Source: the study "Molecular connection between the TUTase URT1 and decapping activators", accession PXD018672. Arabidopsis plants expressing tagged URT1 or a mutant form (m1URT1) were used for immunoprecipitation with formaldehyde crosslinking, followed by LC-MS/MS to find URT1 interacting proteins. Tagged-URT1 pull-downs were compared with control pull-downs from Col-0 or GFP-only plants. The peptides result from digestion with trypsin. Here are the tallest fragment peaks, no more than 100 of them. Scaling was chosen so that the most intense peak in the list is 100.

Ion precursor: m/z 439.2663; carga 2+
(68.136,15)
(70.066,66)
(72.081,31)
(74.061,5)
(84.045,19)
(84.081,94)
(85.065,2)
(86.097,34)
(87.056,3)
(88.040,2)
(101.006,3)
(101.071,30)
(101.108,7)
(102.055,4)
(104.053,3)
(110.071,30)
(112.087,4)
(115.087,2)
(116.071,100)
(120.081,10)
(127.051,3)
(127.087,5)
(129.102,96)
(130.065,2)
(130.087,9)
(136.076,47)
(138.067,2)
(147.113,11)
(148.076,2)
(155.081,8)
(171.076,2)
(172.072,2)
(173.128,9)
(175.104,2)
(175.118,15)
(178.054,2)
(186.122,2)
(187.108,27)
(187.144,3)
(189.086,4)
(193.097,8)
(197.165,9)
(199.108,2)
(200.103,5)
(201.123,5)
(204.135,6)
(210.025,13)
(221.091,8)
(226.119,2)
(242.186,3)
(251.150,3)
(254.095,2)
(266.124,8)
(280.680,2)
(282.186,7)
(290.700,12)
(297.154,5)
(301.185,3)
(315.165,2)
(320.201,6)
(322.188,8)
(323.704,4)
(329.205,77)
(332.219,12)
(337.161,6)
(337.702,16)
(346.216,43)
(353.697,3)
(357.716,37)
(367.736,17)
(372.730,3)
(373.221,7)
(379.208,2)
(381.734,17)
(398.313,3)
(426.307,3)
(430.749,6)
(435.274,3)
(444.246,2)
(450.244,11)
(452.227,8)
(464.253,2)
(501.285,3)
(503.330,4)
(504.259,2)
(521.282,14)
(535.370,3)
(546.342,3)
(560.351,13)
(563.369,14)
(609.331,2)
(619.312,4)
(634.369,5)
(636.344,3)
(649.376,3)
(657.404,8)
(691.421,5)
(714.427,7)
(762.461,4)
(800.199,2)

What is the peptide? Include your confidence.
KLAIHQAP
Probability: 0.98
Alternative assignments: n/a

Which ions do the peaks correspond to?
y1 = 116.07 | y2 = 187.11 | y3 = 315.17 | y4 = 452.23 | y6 = 636.34 | b2 = 242.19 | b4 = 426.31 | b5 = 563.37 | b5++ = 282.19 | b6 = 691.42 | b6++ = 346.22 | b7 = 762.46 | b7++ = 381.73 | y3-H2O = 297.15 | y6-NH3 = 619.31 | b5-NH3 = 546.34 | b6-NH3++ = 337.70 | b7-H2O++ = 372.73 | b7-NH3++ = 373.22 | a1 = 101.11 | a4 = 398.31 | a5 = 535.37 | p-NH3++ = 430.75 | internal-AIH = 322.19 | internal-HQA = 337.16 | internal-IHQ = 379.21 | internal-LAIH = 435.27 | internal-AIHQ = 450.24 | P immonium = 70.07 | Q-NH3 immonium = 84.05 | K-NH3 immonium = 84.08 | L/I immonium = 86.10 | Q immonium = 101.07 | H immonium = 110.07

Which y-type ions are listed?
y1, y2, y3, y4 and y6.